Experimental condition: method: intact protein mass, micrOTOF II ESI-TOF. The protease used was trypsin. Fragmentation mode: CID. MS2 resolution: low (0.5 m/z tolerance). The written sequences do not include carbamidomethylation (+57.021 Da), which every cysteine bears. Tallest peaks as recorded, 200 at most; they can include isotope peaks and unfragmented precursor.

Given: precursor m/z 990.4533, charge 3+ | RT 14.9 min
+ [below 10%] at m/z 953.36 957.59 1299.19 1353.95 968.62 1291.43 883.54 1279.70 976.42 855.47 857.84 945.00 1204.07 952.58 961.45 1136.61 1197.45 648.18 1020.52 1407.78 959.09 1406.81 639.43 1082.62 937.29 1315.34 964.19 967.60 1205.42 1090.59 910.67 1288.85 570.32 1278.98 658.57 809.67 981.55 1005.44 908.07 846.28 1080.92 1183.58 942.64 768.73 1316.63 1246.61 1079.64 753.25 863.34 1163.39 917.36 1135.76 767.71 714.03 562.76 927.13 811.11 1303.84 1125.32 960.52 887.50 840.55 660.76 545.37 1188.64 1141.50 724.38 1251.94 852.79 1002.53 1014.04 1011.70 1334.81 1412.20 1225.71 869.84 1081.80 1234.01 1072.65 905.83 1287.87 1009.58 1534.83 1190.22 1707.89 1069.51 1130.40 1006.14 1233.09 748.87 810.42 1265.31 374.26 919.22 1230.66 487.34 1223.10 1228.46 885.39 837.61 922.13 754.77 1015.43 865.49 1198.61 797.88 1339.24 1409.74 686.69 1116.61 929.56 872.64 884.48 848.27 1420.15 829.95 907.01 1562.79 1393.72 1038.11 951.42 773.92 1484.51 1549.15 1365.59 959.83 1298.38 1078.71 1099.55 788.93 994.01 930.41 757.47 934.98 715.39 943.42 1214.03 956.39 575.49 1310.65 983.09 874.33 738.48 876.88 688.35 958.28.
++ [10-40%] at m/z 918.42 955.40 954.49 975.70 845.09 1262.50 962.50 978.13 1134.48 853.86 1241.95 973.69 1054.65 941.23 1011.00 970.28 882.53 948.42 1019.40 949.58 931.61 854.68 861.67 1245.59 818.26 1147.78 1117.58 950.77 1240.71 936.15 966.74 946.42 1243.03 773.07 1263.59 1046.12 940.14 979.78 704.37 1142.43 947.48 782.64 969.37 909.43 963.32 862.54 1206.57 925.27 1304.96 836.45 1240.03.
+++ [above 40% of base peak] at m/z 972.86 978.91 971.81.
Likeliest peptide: LMEIAQQQHAQQQTAGADASANNAKDDD (prob. 0.90)
Theoretical neutral mass: 2968.3217 Da; Error: +5.5 ppm; Intensity explained: 16%; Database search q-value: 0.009; Measured neutral mass: 2968.338 Da
Labelled peaks: 782.64 -> y16^2; 1142.43 -> y22^2; 1241.95 -> y24^2; 374.26 -> b3; 487.34 -> b4; 1079.64 -> b9; 1406.81 -> b12; 1534.83 -> b13; 818.26 -> b14^2; 853.86 -> b15^2; 882.53 -> b16^2; 918.42 -> b17^2; 975.70 -> b18^2; 1011.00 -> b19^2; 1054.65 -> b20^2; 1240.03 -> b24^2; 1245.59 -> y13-H2O; 1206.57 -> y12 or y23^2; 1246.61 -> y13-H2O 13C; 1407.78 -> b12 13C